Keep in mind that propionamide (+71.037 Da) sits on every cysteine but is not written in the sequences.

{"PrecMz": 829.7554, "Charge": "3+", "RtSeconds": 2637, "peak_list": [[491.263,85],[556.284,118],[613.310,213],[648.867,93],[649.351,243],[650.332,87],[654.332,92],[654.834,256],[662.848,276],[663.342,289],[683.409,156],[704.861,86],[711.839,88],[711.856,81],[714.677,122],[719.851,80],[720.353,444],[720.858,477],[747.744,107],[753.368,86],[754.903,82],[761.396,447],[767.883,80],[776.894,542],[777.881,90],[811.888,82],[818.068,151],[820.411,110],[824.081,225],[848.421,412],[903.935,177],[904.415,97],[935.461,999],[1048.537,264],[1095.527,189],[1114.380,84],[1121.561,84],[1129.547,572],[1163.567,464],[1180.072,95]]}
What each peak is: y4 = 491.26; y8 = 761.40; y9 = 848.42; y10 = 935.46; y11 = 1048.54; y12 = 1163.57; y15^2 = 753.37; y22^2 = 1129.55; y23^2 = 1180.07; b6 = 683.41; b10^2 = 556.28; b11^2 = 613.31; b12^2 = 662.85; b13^2 = 720.35; b14^2 = 776.89; b15^2 = 820.41; b12-NH3^2 = 654.33; b13-NH3^2 = 711.84; b14-H2O^2 = 767.88; b15-NH3^2 = 811.89; prec-NH3^3 = 824.08; b13^2 M+1 = 720.86
Putative IDs:
* KTPVKEPN(+0.98)SENVDISSGGGVTGWK | 0.80
* KTPVKEPNSEN(+0.98)VDISSGGGVTGWK | 0.10
Protein: Ras-related protein Rab-10 (RAB10, P61026)

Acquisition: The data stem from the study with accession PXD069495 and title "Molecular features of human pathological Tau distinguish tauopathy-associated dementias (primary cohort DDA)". The analysed material came from Homo sapiens. Conditions of this sample: material: cerebral cortex; clinical group: chronic traumatic encephalopathy; extract: sarkosyl-insoluble fraction. Proteins were cut into peptides with trypsin. The instrument used was timsTOF Pro.